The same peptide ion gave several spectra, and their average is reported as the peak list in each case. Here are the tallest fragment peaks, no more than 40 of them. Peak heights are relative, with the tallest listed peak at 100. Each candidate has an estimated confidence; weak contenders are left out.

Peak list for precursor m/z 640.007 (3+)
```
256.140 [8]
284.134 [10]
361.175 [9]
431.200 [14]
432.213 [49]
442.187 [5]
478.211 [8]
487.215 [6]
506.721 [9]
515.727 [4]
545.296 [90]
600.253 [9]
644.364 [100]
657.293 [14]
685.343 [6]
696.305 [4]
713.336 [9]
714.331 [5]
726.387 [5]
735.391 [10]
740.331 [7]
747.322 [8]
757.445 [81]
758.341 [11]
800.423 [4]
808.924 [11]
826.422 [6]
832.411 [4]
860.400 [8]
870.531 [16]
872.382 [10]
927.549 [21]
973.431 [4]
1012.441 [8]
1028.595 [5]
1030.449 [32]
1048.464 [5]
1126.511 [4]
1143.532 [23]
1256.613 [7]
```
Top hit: W[+15.9949]VFPETNTGIIVLAEGR 99%
Formula: C88H136N22O26
Bond coverage: 10 of 16
Residues whose order the peaks leave open: W1-V2, P4-N7, E15-R17
What each peak is:
  284.134 b2-H2O
  361.175 y3
  431.200 b3-H2O
  432.213 y4
  442.187 internal-PETN
  545.296 y5
  600.253 internal-PETNTG
  644.364 y6
  657.293 b5-H2O
  726.387 y14-H2O^2+
  735.391 y14^2+
  757.445 y7
  758.341 b6-H2O
  808.924 y15^2+
  870.531 y8
  872.382 b7-H2O
  927.549 y9
  973.431 b8-H2O
  1028.595 y10
  1030.449 b9-H2O
  1048.464 b9
  1143.532 b10-H2O
  1256.613 b11-H2O

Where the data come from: The analysed material came from Zea mays. Fragmentation mode: CID.